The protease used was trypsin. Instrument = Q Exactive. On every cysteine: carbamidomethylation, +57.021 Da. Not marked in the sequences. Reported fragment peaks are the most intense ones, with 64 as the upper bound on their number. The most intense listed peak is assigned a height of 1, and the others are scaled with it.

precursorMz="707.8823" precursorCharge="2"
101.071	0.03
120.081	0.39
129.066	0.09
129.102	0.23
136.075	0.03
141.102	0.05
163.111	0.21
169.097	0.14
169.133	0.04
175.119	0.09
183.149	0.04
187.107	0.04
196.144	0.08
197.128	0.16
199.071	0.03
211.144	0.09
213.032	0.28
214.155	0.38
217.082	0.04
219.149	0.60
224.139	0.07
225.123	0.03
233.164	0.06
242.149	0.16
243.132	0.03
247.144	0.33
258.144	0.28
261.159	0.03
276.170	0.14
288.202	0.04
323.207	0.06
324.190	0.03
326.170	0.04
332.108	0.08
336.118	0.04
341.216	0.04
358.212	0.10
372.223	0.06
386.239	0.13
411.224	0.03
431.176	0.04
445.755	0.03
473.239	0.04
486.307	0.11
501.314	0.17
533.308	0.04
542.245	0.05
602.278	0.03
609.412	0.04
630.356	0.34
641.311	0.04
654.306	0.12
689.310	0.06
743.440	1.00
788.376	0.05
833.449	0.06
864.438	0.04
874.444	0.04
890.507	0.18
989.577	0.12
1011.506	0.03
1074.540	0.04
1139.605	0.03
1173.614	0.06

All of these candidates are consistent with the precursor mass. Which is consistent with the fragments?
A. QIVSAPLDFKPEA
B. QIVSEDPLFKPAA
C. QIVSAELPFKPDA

B
A count of matched b and y ions gives 4 for A, 9 for B and 4 for C.

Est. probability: 99%
Annotation: y(7) 743.440 | immonium F 120.081 | a(2) 214.155 | y(3) 258.144 | b(2) 242.149 | internal FK 276.170 | internal PA 169.097 | y(4) 386.239 | b(6)-H2O 654.306 | internal PLFK 486.307 | internal PLF 358.212 | internal PL 211.144 | internal SED 332.108 | b(2)-H2O 224.139 | b(3)-H2O 323.207 | y(7) 2+ 372.223 | y(11) 1173.614 | internal LF-CO 233.164 | internal PA-CO 141.102 | internal SE 217.082 | y(5) 533.308 | y(10) 1074.540 | internal VS 187.107 | internal PL-CO 183.149 | internal DPL 326.170 | internal DPLF 473.239 | b(8)-H2O 864.438 | internal VSED 431.176 | b(3) 341.216 | b(3)-NH3 324.190 | b(2)-NH3 225.123 | internal LF 261.159 | b(4)-NH3 411.224 | b(9)-H2O 1011.506 | internal SE-H2O 199.071 | b(10)-H2O 1139.605 | a(1) 101.071